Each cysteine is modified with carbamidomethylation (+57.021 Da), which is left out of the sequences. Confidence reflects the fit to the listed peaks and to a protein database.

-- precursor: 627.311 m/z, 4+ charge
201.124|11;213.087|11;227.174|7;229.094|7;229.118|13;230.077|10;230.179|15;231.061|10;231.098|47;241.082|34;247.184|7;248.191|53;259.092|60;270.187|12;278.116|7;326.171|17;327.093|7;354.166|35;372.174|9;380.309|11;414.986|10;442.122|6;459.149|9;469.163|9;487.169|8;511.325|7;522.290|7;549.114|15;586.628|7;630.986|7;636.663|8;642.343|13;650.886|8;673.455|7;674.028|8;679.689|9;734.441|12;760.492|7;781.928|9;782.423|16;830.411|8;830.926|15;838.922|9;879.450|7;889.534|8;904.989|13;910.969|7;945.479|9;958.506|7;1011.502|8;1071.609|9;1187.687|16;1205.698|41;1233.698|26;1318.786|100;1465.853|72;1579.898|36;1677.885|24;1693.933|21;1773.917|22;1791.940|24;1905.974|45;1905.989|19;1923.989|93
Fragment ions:
  248.191 y2 +PK[Label:2H(4)]
  380.309 y3 +K[Label:2H(4)]
  673.455 y6 +GVH
  760.492 y7 +S
  889.534 y8 +E
  511.325 y9^2 +K[Label:2H(4)]
  782.423 y13^2
  1677.885 y14 +N
  1791.940 y15 +N
  1011.502 y17^2 +DD
  259.092 b2 +EE
  372.174 b3 +L
  230.179 y2-H2O
  1205.698 y11-H3PO4
  1318.786 y12-H3PO4
  1465.853 y13-H3PO4
  1579.898 y14-H3PO4
  830.926 y14-NH3^2
  1693.933 y15-H3PO4
  1773.917 y15-H2O
  904.989 y16-H3PO4^2
  945.479 y16-NH3^2
  1923.989 y17-H3PO4
  241.082 b2-H2O
  354.166 b3-H2O
  231.098 a2
  201.124 int. LD-CO
  227.174 int. LL
  229.094 int. NN
  229.118 int. LD
  230.077 int. DN
  231.061 int. DD
  270.187 int. HK[Label:2H(4)]
  459.149 int. DDNN
Peptide: EELLDDNNFIS[Phospho]DK[Label:2H(4)]ESGVHK[Label:2H(4)]PK[Label:2H(4)]
Match probability: 0.99
Alternatives: -
Modified residues: phosphorylation on S11, a SILAC label on K13, a SILAC label on K19 and a SILAC label on K21
Molecular formula: C104H153[2H]12N28O41P
Theoretical neutral mass: 2505.2178 Da
Share of listed intensity explained: 72%
Cleavages seen: 12 of 20
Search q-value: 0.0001
Source protein: Zinc finger protein 644 (ZNF644, Q9H582)
Precursor neutral mass: 2505.215 Da
Residues whose order the peaks leave open: F9-D12, G16-H18, P20-K21

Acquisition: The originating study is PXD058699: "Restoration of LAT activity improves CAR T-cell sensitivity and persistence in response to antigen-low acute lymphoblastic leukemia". The specimen is from Homo sapiens. Digestion: trypsin. Instrument | Q Exactive HF-X. Charge deconvolution was applied to those fragments whose charge was readable.